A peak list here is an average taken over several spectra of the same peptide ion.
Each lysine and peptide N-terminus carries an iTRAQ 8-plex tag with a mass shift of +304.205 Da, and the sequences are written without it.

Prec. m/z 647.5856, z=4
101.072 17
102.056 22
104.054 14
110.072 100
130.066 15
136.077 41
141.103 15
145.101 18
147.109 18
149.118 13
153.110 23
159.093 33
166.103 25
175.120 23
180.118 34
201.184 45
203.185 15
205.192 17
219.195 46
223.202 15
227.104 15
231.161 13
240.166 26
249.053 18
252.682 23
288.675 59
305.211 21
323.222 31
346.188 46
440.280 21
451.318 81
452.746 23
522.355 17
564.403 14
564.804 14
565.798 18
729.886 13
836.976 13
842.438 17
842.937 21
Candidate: RN(deam)DVNPEITDRFEFFIGGR (85%)
Mods: deamidation on N2; Elemental formula: C108[13C]7H175N32[15N]O35; Calculated mass: 2586.3134 Da; Backbone bonds with an ion: 7 of 18; Residues whose order the peaks leave open: V4-N5, P6-E7, I8-D10, R11-G18
Interpreted peaks: 288.68 = b2++, 346.19 = b3++, 452.75 = b5++, 175.12 = y1, 102.06 = imm E, 305.21 = tag ion, 842.94 = y14++ M+1, 565.80 = b7++, 842.44 = y14++, 564.80 = y9++, 231.16 = b1++

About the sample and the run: Material from Escherichia coli was analysed. Spectra were acquired by HCD fragmentation.